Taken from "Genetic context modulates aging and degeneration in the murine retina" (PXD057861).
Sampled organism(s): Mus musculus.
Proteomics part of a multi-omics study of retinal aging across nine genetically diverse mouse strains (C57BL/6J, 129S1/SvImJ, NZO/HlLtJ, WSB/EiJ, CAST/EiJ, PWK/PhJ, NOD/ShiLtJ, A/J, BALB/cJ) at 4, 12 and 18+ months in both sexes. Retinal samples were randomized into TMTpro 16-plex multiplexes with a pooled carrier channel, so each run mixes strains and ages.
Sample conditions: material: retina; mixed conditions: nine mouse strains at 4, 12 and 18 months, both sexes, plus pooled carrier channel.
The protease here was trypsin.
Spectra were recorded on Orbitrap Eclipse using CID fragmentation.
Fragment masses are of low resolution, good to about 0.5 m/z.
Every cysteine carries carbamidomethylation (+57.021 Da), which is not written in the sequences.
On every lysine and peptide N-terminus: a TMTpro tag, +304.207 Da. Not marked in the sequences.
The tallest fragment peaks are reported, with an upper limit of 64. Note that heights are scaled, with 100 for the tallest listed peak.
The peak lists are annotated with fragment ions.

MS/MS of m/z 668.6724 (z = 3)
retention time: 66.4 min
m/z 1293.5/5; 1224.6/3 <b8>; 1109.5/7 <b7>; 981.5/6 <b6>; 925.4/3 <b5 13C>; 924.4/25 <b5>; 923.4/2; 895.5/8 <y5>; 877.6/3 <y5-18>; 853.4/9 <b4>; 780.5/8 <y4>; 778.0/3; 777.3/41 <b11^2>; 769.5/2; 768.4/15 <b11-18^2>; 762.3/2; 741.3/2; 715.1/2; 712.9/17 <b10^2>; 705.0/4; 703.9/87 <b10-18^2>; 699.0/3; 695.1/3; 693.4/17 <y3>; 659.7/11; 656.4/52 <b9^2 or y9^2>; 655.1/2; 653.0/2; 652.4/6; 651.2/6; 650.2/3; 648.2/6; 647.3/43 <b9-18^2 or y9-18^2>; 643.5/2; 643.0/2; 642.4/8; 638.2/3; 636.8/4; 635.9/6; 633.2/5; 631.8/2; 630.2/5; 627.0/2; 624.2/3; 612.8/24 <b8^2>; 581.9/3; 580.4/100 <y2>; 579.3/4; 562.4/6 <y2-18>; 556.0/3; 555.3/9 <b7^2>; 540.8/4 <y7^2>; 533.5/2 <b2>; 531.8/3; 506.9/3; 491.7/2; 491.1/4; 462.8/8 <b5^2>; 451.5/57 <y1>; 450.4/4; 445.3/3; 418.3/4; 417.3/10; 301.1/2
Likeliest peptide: LDCCAGQDSLEK
Match probability: 99%
Elemental formula: C70[13C]14H140N18[15N]4O29S2; Share of listed intensity explained: 79%; Bond coverage: 9 of 11; From protein: Secernin-1 (Scrn1, Q9CZC8); Protein positions: 233-244; Protein's organism: Mus musculus